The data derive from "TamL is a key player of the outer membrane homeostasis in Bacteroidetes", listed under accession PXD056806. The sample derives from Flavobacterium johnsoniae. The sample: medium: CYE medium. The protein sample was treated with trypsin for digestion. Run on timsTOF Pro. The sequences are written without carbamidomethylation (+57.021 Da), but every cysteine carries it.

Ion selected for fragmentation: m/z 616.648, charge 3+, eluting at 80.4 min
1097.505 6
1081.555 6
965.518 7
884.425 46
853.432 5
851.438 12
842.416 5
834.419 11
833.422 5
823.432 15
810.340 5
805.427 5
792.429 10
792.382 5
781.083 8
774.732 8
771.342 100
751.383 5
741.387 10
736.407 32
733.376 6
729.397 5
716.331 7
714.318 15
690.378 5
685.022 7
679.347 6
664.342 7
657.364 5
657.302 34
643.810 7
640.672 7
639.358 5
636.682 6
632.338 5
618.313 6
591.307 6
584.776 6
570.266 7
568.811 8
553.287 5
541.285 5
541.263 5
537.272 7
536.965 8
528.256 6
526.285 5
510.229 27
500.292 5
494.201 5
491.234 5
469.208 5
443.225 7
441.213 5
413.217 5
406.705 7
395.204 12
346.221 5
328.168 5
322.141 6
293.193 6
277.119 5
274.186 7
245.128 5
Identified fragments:
245.13  PF internal
322.14  TYG internal
395.20  y3
469.21  FTYG internal
510.23  y4
657.30  y5
679.35  PFTYGI internal
714.32  y6
771.34  y7
823.43  a8
833.42  b8-H2O
851.44  b8
884.43  y8
Rank 1: TIAPFTYGILGGFDYGR
How sure: high
Modifications: none | Molecular formula: C88H126N20O24 | Share of listed intensity explained: 46% | Bond coverage: 7 of 16 | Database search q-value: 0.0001 | Protein match: Calcineurin-like phosphoesterase (SAMN05444388_102505, A0A1M5JGP1) | Species: Flavobacterium johnsoniae | Observed mass: 1846.922 Da | Stretches of unproven order: T1-G8, Y15-R17